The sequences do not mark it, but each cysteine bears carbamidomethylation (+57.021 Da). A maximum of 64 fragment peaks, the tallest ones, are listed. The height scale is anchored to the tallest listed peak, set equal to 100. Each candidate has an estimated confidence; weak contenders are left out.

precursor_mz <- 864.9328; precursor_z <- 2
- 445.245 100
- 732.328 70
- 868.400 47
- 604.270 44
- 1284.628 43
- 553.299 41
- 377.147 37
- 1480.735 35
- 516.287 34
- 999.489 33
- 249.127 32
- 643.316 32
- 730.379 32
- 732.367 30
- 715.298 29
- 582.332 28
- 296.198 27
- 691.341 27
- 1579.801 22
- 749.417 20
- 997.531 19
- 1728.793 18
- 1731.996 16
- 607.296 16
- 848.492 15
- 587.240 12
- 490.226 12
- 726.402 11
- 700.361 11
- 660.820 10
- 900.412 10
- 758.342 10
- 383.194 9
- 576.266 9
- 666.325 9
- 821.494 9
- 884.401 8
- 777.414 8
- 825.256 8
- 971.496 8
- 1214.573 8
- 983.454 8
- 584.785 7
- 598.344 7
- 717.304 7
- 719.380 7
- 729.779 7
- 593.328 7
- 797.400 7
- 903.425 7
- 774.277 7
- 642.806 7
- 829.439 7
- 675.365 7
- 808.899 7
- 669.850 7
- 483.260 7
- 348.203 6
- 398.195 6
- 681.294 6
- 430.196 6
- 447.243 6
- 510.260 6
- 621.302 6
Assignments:
| m/z | ion |
|---|---|
| 249.127 | y2 +VM |
| 445.245 | y4 +PV |
| 516.287 | y5 +A |
| 730.379 | y7 +DV |
| 829.439 | y8 +V |
| 997.531 | y10 +PA |
| 377.147 | b3 +FND |
| 490.226 | b4 +L |
| 604.270 | b5 +N |
| 732.328 | b6 +Q |
| 900.412 | b8 +PA |
| 999.489 | b9 +V |
| 1284.628 | b12 +DVA |
| 1480.735 | b14 +PV |
| 1579.801 | b15 +V |
| 587.240 | b5-NH3 |
| 715.298 | b6-NH3 |
| 971.496 | a9 |
| 296.198 | internal PVV |
| 553.299 | internal PAVDVA |
Peptide call: FNDLNQPAVDVAPVVM, probability 99%
Modifications: none; Chemical formula: C77H121N19O24S; Calculated mass: 1727.8553 Da; Bonds covered: 10 of 15; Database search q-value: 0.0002; Species: Akkermansia muciniphila; Neutral mass: 1727.851 Da; Order not shown by the fragments: F1-D3, P7-A8, D10-V11, P13-V14

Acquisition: The sample was obtained from Akkermansia muciniphila ATCC BAA-835. Experimental condition: strain: ATCC BAA-835; treatment: monoculture; medium: BHI base medium; material: cell pellet; time: 24 h. The protein sample was treated with trypsin for digestion. What were the spectra measured on? timsTOF Pro.